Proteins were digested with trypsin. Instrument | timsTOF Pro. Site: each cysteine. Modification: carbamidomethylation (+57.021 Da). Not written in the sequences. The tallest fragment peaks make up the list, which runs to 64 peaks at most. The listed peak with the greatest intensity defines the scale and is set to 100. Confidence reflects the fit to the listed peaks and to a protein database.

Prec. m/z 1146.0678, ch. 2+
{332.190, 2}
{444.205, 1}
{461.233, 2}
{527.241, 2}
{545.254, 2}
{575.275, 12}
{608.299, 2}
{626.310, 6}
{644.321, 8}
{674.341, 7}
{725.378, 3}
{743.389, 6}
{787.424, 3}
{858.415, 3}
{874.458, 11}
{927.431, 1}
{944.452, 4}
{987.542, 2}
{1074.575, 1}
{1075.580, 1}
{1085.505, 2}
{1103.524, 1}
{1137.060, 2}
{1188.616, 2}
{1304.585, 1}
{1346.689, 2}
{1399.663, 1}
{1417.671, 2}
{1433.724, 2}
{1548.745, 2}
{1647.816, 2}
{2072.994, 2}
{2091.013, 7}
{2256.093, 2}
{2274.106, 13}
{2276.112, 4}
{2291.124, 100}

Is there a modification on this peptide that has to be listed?
No.

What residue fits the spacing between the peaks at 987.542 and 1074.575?
Between the peaks lies a gap of 87.033, matching serine (S), for which the residue mass is 87.032.

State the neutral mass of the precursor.
2290.121 Da, where the mass equals 2 times (m/z − 1.00728).

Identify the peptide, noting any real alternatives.
1. TVQDTVVDSSANSISLVNEANK | 0.99

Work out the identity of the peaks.
ion	m/z
y3	332.190
y4	461.233
y5	575.275
y6	674.341
y7	787.424
y8	874.458
y9	987.542
y10	1074.575
y11	1188.616
y13	1346.689
y14	1433.724
y15	1548.745
y16	1647.816
y20	2091.013
b4	444.205
b5	545.254
b6	644.321
b7	743.389
b8	858.415
b11	1103.524
b13	1304.585
b14	1417.671
y20-H2O	2072.994
b5-H2O	527.241
b6-H2O	626.310
b7-H2O	725.378
b9-H2O	927.431
b11-H2O	1085.505
b14-H2O	1399.663
precursor-H2O++	1137.060
precursor	2291.124

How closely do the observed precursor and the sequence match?
The calculated m/z comes out at 1146.0717, for an error of -3.4 ppm.